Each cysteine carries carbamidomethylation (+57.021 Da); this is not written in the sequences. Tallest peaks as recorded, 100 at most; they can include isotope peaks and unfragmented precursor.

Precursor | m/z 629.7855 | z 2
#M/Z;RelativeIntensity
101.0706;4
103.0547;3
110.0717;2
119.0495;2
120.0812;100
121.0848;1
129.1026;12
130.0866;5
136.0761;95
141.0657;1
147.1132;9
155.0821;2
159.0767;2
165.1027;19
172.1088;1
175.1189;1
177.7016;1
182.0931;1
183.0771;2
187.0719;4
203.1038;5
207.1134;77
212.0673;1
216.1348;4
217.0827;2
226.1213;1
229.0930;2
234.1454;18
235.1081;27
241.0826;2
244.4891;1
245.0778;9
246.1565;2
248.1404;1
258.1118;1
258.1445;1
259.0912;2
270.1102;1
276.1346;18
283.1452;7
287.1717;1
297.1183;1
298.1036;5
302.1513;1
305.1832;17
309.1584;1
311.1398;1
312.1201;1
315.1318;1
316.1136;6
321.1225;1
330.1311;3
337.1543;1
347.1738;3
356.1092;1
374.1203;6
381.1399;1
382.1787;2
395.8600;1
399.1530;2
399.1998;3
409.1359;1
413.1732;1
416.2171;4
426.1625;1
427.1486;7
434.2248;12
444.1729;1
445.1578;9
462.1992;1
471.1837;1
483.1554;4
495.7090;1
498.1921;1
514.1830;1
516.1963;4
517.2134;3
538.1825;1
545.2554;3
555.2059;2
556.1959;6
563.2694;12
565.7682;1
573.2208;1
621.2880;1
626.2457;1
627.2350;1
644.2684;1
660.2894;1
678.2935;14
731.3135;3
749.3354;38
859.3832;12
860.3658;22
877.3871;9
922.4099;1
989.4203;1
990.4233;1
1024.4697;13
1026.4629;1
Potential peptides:
1. AYFQADEEASK | 99%
Modifications: none | Elemental formula: C55H79N13O21 | Monoisotopic mass: 1257.5513 Da | Precursor mass error: +4.0 ppm | Cleavages seen: 9 of 10 | Protein match: LemA family protein (lemA, A0A0B7H0X4) | Residues: 186-196 | Order not shown by the fragments: A1-Y2
Fragment annotation: Q immonium = 101.0706; F immonium = 120.0812; F immonium M+1 = 121.0848; y(1)-H2O = 129.1026; y(1)-NH3 = 130.0866; Y immonium = 136.0761; internal-AS-H2O = 141.0657; y(1) = 147.1132; internal-AS = 159.0767; internal-AD = 187.0719; a(2) = 207.1134; y(2)-H2O = 216.1348; internal-DE-CO = 217.0827; y(2) = 234.1454; b(2) = 235.1081; internal-EE-H2O = 241.0826; internal-DE = 245.0778; internal-FQ-CO = 248.1404; internal-EE = 259.0912; internal-FQ = 276.1346; internal-YF-CO = 283.1452; y(3)-H2O = 287.1717; internal-ADE-H2O = 298.1036; y(3) = 305.1832; internal-YF = 311.1398; internal-EEA-H2O = 312.1201; internal-QAD = 315.1318; internal-ADE = 316.1136; internal-EEA = 330.1311; internal-FQA = 347.1738; internal-DEE-H2O = 356.1092; internal-DEE = 374.1203; b(3) = 382.1787; y(4)-H2O = 416.2171; y(4) = 434.2248; internal-QADE = 444.1729; internal-ADEE = 445.1578; internal-FQAD = 462.1992; y(5)-H2O = 545.2554; y(5) = 563.2694; y(6)-H2O = 660.2894; y(6) = 678.2935; y(7)-H2O = 731.3135; y(7) = 749.3354; y(8)-H2O = 859.3832; y(8)-NH3 = 860.3658; y(8) = 877.3871; y(9) = 1024.4697

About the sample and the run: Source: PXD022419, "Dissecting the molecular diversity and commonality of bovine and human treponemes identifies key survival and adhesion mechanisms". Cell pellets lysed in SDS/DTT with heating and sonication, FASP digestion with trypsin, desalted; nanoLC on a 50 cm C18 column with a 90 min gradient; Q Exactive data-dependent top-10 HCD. Recorded for this sample: material: cell pellet. Proteolysis: trypsin. The mass spectrometer used for acquisition was Q Exactive.